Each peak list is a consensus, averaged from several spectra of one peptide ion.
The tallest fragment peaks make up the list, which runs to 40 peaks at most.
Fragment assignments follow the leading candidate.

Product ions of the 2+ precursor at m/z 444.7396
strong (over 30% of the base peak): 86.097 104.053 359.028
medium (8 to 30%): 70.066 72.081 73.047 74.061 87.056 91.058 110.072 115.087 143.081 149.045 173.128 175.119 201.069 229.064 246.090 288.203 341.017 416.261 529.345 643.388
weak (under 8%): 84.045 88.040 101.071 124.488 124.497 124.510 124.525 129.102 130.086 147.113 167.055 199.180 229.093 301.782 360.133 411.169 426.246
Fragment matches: 175.119 y1 +R, 288.203 y2 +I, 416.261 y3 +Q, 529.345 y4 +I, 643.388 y5 +N, 246.090 b2 +MN, 360.133 b3 +N, 229.064 b2-NH3, 229.093 int. NN, 84.045 immonium Q-NH3, 86.097 immonium L/I, 87.056 immonium N, 101.071 immonium Q, 104.053 immonium M
Suggested sequence: MNNIQIR (0.99)
Formula: C36H65N13O11S | Theoretical neutral mass: 887.4647 Da | Bonds covered: 5 of 6

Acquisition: organism=Escherichia coli. Which fragmentation method? HCD.